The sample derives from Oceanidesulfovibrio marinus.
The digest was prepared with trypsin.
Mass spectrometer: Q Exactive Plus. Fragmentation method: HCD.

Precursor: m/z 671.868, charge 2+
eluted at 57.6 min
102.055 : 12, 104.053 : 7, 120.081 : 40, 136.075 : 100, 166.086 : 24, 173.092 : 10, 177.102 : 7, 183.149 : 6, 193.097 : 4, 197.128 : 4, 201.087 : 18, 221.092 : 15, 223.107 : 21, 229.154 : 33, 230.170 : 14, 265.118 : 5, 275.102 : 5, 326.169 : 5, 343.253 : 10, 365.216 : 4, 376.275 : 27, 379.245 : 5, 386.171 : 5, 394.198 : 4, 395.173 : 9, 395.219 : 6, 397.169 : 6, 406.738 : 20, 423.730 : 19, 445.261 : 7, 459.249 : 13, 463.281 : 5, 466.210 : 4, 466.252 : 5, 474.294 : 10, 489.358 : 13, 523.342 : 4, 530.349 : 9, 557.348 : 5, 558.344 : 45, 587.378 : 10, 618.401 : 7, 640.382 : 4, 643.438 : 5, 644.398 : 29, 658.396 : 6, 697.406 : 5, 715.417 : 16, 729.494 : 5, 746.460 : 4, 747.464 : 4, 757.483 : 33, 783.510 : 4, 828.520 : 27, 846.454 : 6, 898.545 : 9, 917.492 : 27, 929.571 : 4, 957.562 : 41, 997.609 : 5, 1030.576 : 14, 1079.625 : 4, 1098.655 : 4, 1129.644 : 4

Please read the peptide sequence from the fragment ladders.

For precursor m/z 671.868 and charge 2+: neutral mass 1341.721 Da.

Stepping through the y ions from the C-terminus, beginning from water plus a proton (19.018):
y1 166.086: +147.068 = F
y2 223.107: +57.021 = G
y3 386.171: +163.064 = Y
Last y ion to whole peptide (MH+): 956.56 = a stretch of undetermined residues

b-ion series, N-terminus onward, starting at 1.007 (a proton):
b1 343.253: +342.246 = L/I with the terminal +229.16
b2 474.294: +131.041 = M
b3 587.378: +113.084 = L/I
b4 644.398: +57.020 = G
b5 757.483: +113.085 = L/I
b6 828.520: +71.037 = A
b7 957.562: +129.042 = E
From the last b ion up to MH+ less water: 367.16 = a stretch of undetermined residues

The peptide matched here is [TMT6plex]-LMLGLAEYGF; its mass is calculated as 1341.721 Da. Caveat: nothing in these steps tells L from I.

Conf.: high
Marked peaks: 166.086 = y1, 223.107 = y2, 386.171 = y3, 343.253 = b1, 474.294 = b2, 587.378 = b3, 644.398 = b4, 757.483 = b5, 828.520 = b6, 957.562 = b7, 929.571 = a7, 173.092 = int. AE-CO, 193.097 = int. YG-CO, 201.087 = int. AE, 221.092 = int. YG, 102.055 = imm. E, 104.053 = imm. M, 120.081 = imm. F, 136.075 = imm. Y, 230.170 = intact tag